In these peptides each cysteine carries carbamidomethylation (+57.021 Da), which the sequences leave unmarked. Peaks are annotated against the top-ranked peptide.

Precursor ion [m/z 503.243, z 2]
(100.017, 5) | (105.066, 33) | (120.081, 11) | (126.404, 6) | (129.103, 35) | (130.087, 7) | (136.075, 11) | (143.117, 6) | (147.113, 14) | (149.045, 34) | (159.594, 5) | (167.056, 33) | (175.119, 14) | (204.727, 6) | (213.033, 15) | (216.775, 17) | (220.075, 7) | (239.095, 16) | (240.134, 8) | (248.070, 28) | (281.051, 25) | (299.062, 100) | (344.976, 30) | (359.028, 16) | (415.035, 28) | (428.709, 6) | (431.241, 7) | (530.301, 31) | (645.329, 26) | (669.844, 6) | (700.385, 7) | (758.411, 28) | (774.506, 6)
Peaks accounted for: 175.12 is y1, 220.08 is a2, 248.07 is b2, 431.24 is y3, 530.30 is y4, 645.33 is y5, 758.41 is y6
What it could be:
- SCLDVQQR [99%]
Molecular formula: C39H68N14O15S
Calculated monoisotopic mass: 1004.4709 Da
Share of listed intensity explained: 22%
Source protein: Farnesyl pyrophosphate synthase (H312_00974, A0A059F382)
Residues: 223-230
Organism: Anncaliia algerae
Measured neutral mass: 1004.471 Da

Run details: The sample analysed here came from Anncaliia algerae. The sample: material: purified polar tubes from germinated spores; extract: total extract: 2.5% SDS with 100 mM DTT. The protease here was trypsin. The peptide ions were fragmented by HCD; the mass spectrometer was Q Exactive HF.